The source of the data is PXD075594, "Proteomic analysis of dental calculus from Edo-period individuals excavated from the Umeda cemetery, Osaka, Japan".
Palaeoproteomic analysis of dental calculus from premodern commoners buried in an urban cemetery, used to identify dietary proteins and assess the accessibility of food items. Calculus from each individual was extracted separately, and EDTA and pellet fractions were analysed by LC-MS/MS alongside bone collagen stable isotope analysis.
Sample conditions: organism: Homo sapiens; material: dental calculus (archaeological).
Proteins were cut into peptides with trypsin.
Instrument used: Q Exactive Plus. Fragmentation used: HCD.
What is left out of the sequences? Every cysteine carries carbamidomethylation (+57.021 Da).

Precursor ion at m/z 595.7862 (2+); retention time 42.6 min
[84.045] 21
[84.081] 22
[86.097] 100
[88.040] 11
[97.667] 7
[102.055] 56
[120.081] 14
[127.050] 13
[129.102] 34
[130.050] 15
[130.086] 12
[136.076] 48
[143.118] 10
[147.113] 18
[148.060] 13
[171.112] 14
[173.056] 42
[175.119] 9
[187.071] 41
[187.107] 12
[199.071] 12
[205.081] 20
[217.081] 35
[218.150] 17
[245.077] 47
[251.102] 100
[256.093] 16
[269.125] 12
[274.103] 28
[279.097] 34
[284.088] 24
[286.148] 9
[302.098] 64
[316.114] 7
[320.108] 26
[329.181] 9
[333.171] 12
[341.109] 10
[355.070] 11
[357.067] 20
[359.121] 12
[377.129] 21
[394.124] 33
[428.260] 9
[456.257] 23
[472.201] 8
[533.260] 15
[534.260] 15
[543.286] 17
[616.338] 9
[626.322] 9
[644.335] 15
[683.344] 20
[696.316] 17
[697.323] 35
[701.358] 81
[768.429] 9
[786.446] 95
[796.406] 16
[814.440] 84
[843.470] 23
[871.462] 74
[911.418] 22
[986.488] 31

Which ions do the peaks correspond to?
[(205.081, "y2"), (320.108, "y3"), (377.129, "y4"), (286.148, "b2"), (456.257, "b4"), (543.286, "b5"), (644.335, "b6"), (701.358, "b7"), (814.440, "b8"), (871.462, "b9"), (986.488, "b10"), (187.071, "y2-18"), (302.098, "y3-18"), (359.121, "y4-18"), (472.201, "y5-18"), (269.125, "b2-17"), (626.322, "b6-18"), (683.344, "b7-18"), (102.055, "a1"), (428.260, "a4"), (616.338, "a6"), (786.446, "a8"), (843.470, "a9"), (143.118, "internal-GL-28"), (171.112, "internal-GL"), (173.056, "internal-GD"), (217.081, "internal-DE-28"), (245.077, "internal-DE"), (329.181, "internal-TGLG"), (84.045, "imm(E-18)"), (86.097, "imm(L/I)"), (88.040, "imm(D)")]

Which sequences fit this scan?
ERGLSTGLGDEG, firm, 99%